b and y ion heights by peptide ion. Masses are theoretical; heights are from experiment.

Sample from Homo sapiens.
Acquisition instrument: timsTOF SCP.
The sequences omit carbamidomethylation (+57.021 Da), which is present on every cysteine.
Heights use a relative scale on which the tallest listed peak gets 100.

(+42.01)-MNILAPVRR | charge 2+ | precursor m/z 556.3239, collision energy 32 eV
(288.101,100) b2
(430.288,89) y3
(331.220,62) y2
(401.185,62) b3
(527.341,57) y4
(585.307,54) b5
(824.547,50) y7
(598.378,48) y5
(937.529,46) b8
(514.269,25) b4
(711.462,14) y6
(938.589,12) y8

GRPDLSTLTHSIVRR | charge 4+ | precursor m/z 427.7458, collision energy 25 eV
(491.301,100) y8++
(585.341,81) y10++
(384.235,77) y6++
(434.759,74) y7++
(315.706,65) y5++
(426.210,59) b4
(541.825,59) y9++
(331.220,56) y2
(626.326,56) b6
(699.397,54) y12++
(539.294,53) b5
(630.405,50) y5
(727.373,46) b7
(689.378,27) b13++
(767.464,26) y6
(868.511,26) y7

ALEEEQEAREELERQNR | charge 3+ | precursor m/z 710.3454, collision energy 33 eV
(779.390,100) y12++
(856.908,96) b14++
(287.164,90) y4++
(472.749,86) y7++
(650.839,73) y10++
(408.228,71) y6++
(972.954,63) y15++
(573.322,62) y4
(843.911,46) y13++
(443.214,41) b4
(1056.496,30) b9
(572.256,21) b5

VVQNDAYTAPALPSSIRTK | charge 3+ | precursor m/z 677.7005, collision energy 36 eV
(788.462,100) y7
(535.322,83) y10++
(394.735,46) y7++
(916.979,42) y17++
(691.410,38) y6
(517.346,37) y4
(738.414,36) y14++
(962.458,35) b9
(604.378,35) y5
(556.273,33) b5
(486.795,32) y9++
(570.840,30) y11++
(852.949,30) y16++
(451.277,26) y8++
(790.373,25) b7
(972.584,23) y9
(404.262,21) y3
(1069.636,19) y10
(627.310,18) b6
(891.421,15) b8
(901.547,13) y8